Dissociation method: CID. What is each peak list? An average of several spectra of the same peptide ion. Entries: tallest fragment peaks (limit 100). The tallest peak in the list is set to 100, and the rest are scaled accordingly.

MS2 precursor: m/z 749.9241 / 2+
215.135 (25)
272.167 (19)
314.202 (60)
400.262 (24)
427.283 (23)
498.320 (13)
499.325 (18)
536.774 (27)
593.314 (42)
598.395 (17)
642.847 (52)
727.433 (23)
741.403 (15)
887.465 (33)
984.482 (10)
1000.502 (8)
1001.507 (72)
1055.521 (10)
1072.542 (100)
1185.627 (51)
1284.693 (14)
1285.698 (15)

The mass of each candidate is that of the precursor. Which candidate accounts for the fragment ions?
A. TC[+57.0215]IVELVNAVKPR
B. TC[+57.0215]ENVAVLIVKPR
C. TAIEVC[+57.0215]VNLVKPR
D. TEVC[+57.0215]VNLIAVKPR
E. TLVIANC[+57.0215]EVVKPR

TLVIANC[+57.0215]EVVKPR, listed as E. Count the b and y ions that match: 4 for A, 4 for B, 4 for C, 4 for D and 18 for E.

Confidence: 0.99
Fragment assignments: y2 +PR (272.167) | y3 +K (400.262) | y4 +V (499.325) | y5 +V (598.395) | y6 +E (727.433) | y7 +C[+57.0215] (887.465) | y8 +N (1001.507) | y9 +A (1072.542) | y9++ (536.774) | y10 +I (1185.627) | y10++ (593.314) | y11 +V (1284.693) | y11++ (642.847) | b2 +TL (215.135) | b3 +V (314.202) | b4 +I (427.283) | b5 +A (498.320) | b9 (1000.502) | y8-NH3 (984.482) | y9-NH3 (1055.521) | precursor-NH3++ (741.403) | y11 iso1 (1285.698)